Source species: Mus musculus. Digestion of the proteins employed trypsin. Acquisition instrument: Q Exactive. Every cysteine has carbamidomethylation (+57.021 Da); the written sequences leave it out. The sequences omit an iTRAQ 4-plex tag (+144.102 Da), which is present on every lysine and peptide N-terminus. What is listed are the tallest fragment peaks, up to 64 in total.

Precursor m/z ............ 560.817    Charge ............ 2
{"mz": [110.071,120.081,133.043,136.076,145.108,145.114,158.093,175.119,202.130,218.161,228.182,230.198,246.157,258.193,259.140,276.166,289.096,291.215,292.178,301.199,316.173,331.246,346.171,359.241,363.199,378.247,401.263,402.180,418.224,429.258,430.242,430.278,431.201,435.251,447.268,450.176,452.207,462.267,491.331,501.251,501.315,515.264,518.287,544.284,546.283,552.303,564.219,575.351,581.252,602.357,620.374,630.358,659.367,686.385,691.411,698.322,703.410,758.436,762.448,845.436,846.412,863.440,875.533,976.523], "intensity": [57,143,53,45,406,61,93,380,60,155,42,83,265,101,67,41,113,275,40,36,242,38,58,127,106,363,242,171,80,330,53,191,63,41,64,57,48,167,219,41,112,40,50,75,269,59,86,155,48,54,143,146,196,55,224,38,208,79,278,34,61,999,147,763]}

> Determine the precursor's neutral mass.
The expression (m/z − 1.00728) × 2 evaluates to 1119.619 Da.

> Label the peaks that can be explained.
175.12  y1
276.17  y2
363.20  y3
462.27  y4
575.35  y5
703.41  y6
863.44  y7
258.19  b1
418.22  b2
546.28  b3
659.37  b4
758.44  b5
158.09  y1-NH3
259.14  y2-NH3
346.17  y3-NH3
686.39  y6-NH3
845.44  y7-H2O
846.41  y7-NH3
230.20  a1
518.29  a3
552.30  prec-NH3++
402.18  int. CQI
501.25  int. CQIV
133.04  C(cam) immonium
145.11  tag ion

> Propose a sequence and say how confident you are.
1. ICQIVSTR (99%)

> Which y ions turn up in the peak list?
y1, y2, y3, y4, y5, y6 and y7.

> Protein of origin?
Hexokinase-2 (Hk2, O08528), residues 374 to 381.